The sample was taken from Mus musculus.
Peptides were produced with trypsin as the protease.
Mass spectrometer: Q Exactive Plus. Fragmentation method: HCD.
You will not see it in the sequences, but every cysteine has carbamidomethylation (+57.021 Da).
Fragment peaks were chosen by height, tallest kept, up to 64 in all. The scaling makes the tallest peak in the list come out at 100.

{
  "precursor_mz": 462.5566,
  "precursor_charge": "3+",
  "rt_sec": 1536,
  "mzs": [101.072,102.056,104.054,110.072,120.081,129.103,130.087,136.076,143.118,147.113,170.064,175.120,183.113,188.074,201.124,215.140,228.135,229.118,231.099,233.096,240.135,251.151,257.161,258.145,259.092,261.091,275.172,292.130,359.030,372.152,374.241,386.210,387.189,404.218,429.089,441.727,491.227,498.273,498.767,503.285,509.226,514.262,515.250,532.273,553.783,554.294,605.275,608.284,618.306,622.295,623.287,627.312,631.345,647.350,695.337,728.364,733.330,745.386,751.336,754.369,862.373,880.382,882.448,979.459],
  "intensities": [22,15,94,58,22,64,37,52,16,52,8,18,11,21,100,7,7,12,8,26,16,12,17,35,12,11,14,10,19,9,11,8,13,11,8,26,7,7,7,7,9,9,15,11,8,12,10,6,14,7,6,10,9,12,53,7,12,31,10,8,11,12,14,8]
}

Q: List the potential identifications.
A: DIIDSFYQEQK
Probability correct: 99%

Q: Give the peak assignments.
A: y1 = 147.113; y2 = 275.172; y3 = 404.218; y4 = 532.273; y5 = 695.337; b2 = 229.118; y1-H2O = 129.103; y1-NH3 = 130.087; y2-H2O = 257.161; y2-NH3 = 258.145; y3-NH3 = 387.189; y4-H2O = 514.262; y4-NH3 = 515.250; y10-NH3^2+ = 627.312; a2 = 201.124; imm. Q = 101.072; imm. E = 102.056; imm. F = 120.081; imm. Y = 136.076
Probably co-isolated: MEELHNQEVQK [z=3] - b2 = 261.091; y3 = 374.241; y4 = 503.285; y5 = 631.345; y6 = 745.386; y7 = 882.448